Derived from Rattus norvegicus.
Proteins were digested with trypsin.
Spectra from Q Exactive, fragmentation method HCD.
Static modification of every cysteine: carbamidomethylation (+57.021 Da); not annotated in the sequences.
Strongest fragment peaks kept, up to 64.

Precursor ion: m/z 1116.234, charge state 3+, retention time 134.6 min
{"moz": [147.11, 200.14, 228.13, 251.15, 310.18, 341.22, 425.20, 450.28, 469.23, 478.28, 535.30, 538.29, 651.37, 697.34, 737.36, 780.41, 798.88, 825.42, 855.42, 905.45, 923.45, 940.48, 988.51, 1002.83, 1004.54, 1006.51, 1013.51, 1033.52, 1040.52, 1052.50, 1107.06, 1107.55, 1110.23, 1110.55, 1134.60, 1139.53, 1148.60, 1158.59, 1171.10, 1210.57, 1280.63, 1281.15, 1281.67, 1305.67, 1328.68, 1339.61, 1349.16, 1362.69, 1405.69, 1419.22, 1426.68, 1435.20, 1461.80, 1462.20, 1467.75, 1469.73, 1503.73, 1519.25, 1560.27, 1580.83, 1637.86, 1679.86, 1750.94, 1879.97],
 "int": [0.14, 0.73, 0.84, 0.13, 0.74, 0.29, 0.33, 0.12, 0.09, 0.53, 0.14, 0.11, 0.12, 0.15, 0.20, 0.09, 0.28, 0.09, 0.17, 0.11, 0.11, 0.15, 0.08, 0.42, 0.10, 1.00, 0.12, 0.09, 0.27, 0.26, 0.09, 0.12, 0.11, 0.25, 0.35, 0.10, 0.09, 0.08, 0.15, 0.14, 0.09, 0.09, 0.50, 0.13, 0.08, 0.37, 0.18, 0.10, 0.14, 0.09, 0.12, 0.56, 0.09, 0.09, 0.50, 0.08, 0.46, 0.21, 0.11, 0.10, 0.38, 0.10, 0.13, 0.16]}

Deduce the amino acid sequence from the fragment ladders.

The precursor's neutral mass is 3345.680 Da, given m/z 1116.234 and charge 3+.

y series, C-terminal residue first, counted from water plus a proton (19.018):
y1 147.11: +128.09 = K
y2 310.18: +163.07 = Y
y3 425.20: +115.02 = D
y4 538.29: +113.09 = L/I
y5 651.37: +113.08 = L/I
y6 780.41: +129.04 = E
y8 1006.51: +226.10 = a gap consistent with E + P
y9 1134.60: +128.09 = K
y10 1281.67: +147.07 = F
y11 1467.75: +186.08 = W
y12 1580.83: +113.08 = L/I
y13 1637.86: +57.03 = G
y14 1750.94: +113.08 = L/I
MH+ minus the last y ion: 1595.75 = an unread stretch

Beginning at a proton (1.007), read the b ions from the N-terminus:
b2 228.13: +227.12 = a gap consistent with A + R, or L/I + N, or Q + V
b3 341.22: +113.09 = L/I
b4 478.28: +137.06 = H
b5 535.30: +57.02 = G
b7 737.36: +202.06 = a gap consistent with A + M, or D + S
b? 923.45: +186.09 = a gap consistent with W, or S + V
b? 1052.50: +129.05 = E
b? 1139.53: +87.03 = S
b? 1210.57: +71.04 = A
b? 1339.61: +129.04 = E

Across the two ladders, b 1339.61 to the complement of y 1750.94: 257.14 = a gap consistent with E + K, or R + T

Sequence with mass gaps: <gap 227.12>LHG<gap 202.06><gap 186.09>ESAE<gap 257.14>LGLWFK<gap 226.10>ELLDYK. Leu and Ile weigh the same, so both are written L.

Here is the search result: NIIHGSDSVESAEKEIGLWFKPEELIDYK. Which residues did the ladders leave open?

NI weighs 227.127, for the gap of 227.12.
SD weighs 202.059, for the gap of 202.06.
SV weighs 186.100, for the gap of 186.09.
KE weighs 257.138, for the gap of 257.14.
PE weighs 226.095, for the gap of 226.10.
The whole peptide comes to 3345.677 Da, against 3345.680 measured.

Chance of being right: 99%
Fragment assignments: y1 (147.11), a2 (200.14), b2 (228.13), int(IH) (251.15), y2 (310.18), b3 (341.22), y3 (425.20), a4 (450.28), int(PEEL) (469.23), b4 (478.28), b5 (535.30), y4 (538.29), y5 (651.37), int(PEELID) (697.34), b7 (737.36), y6 (780.41), b15²⁺ (798.88), b16²⁺ (855.42), b9-H2O (905.45), b9 (923.45), b18²⁺ (940.48), y8-H2O (988.51), y26³⁺ (1002.83), y16²⁺ (1004.54), y8 (1006.51), b19²⁺ (1033.52), y27³⁺ (1040.52), b10 (1052.50), prec-H2O³⁺ (1110.23), prec-NH3³⁺ (1110.55), y9 (1134.60), b11 (1139.53), b21²⁺ (1171.10), b12 (1210.57), y10 (1281.67), y22²⁺ (1305.67), b13 (1339.61), y25-NH3²⁺ (1426.68), y25²⁺ (1435.20), y11 (1467.75), y26²⁺ (1503.73), b27²⁺ (1519.25), y27²⁺ (1560.27), y12 (1580.83), y13 (1637.86), y14 (1750.94)